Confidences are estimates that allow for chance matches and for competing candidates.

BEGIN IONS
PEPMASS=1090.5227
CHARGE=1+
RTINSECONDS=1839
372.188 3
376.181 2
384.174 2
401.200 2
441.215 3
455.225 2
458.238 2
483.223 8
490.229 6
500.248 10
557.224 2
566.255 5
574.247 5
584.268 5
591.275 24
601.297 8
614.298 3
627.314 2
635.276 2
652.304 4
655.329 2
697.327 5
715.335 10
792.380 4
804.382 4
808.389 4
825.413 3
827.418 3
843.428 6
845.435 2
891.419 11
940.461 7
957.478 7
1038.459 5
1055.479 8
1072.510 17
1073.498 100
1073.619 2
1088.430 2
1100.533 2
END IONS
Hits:
1. QASNVTNKND (confidence 0.99)
PTMs: none | Molecular formula: C42H71N15O19 | Precursor mass error: +9.5 ppm | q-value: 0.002 | Protein match: RNA-binding protein Raly (RALY, Q9UKM9) | Position in protein: 6-15 | Organism: Homo sapiens | Order taken from the database: Q1-A2, N4-V5
What each peak is: int(ASNV) (372.188), y3 (376.181), int(TNKN) (458.238), b5-NH3 (483.223), y4 (490.229), b5 (500.248), y5-NH3 (574.247), b6-NH3 (584.268), y5 (591.275), b6 (601.297), b7-H2O (697.327), b7 (715.335), y7 (804.382), b8-H2O (825.413), b8 (843.428), y8 (891.419), b9-NH3 (940.461), b9 (957.478), precursor-H2O (1072.510), precursor-NH3 (1073.498)

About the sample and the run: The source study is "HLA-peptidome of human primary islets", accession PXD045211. The sample is from Homo sapiens. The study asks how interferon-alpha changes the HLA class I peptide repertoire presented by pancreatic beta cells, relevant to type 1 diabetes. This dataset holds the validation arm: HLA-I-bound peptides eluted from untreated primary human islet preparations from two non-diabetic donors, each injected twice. Islets lysed by bead beating in IGEPAL buffer; HLA-I complexes immunoprecipitated with W6/32 beads, peptides acid-eluted, 5 kDa filtered, C18 cleaned; nanoElute Aurora C18 60 min gradient on timsTOF SCP, DDA-PASEF. Digestion: none; peptides measured without protease treatment. The spectra were recorded on timsTOF SCP.